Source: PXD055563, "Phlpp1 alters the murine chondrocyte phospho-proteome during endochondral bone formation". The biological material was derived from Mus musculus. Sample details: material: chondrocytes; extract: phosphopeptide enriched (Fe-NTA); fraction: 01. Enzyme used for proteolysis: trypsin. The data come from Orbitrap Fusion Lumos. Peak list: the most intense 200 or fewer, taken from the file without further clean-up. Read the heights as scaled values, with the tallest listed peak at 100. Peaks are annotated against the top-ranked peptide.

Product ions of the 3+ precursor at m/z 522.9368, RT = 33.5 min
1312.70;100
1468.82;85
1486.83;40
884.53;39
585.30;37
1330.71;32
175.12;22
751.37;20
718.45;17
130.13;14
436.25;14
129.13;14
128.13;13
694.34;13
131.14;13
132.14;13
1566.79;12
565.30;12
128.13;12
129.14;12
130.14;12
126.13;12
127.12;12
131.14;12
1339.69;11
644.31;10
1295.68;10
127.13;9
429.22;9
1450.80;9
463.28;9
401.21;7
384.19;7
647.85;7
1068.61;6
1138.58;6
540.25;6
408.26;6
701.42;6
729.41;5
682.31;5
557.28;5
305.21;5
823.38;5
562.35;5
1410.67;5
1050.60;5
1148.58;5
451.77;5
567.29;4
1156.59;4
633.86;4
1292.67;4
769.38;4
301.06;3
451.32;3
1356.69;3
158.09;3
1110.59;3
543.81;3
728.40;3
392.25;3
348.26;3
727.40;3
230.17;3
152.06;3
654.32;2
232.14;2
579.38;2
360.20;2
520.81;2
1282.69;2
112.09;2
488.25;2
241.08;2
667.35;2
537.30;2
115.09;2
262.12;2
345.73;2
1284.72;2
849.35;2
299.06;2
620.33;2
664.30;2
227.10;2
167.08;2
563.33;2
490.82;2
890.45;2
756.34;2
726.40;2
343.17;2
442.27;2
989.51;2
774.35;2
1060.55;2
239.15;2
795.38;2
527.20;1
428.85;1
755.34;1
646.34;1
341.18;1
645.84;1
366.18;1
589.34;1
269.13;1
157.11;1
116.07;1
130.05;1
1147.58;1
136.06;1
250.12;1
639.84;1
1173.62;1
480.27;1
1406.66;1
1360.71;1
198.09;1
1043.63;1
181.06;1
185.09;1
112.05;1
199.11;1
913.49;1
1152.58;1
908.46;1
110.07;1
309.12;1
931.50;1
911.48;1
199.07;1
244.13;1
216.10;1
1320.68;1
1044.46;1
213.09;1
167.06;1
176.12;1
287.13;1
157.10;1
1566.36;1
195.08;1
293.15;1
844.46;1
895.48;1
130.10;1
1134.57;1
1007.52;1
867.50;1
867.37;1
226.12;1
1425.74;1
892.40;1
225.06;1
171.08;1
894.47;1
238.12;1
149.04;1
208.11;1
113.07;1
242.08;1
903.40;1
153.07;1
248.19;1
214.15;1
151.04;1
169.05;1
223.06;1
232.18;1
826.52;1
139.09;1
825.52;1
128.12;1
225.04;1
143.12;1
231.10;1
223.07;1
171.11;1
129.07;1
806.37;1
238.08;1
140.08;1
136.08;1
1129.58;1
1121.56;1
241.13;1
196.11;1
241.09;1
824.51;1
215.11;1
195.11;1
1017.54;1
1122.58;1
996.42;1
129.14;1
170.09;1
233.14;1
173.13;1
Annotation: 175.12 = y1; 401.21 = y3; 488.25 = y4; 585.30 = y5; 293.15 = y5++; 849.35 = y7; 392.25 = b1; 463.28 = b2; 562.35 = b3; 718.45 = b4; 408.26 = b5++; 157.11 = y1-H2O; 158.09 = y1-NH3; 287.13 = y2-NH3; 384.19 = y3-NH3; 567.29 = y5-H2O; 654.32 = y6-H3PO4; 751.37 = y7-H3PO4; 701.42 = b4-NH3; 884.53 = b6-H3PO4; 1068.61 = b8-H3PO4; 1148.58 = b8-H2O; 647.85 = b10-H3PO4++; 1566.79 = prec; 112.09 = R-NH3 immonium; 305.21 = cleaved tag; 126.13 = reporter ion; 127.12 = reporter ion; 127.13 = reporter ion; 128.12 = reporter ion; 128.13 = reporter ion; 128.13 = reporter ion; 129.13 = reporter ion; 129.14 = reporter ion; 129.14 = reporter ion; 130.13 = reporter ion; 130.14 = reporter ion; 131.14 = reporter ion; 131.14 = reporter ion; 132.14 = reporter ion; 176.12 = y1 13C
Best hit: [TMTpro]-SAVRPS[Phospho]PSPER - 0.99
Formula: C57[13C]7H109N18[15N]2O23P
Calculated monoisotopic mass: 1565.7888 Da
Error: -0.1 ppm
Order not fixed by the main ion series: P9-E10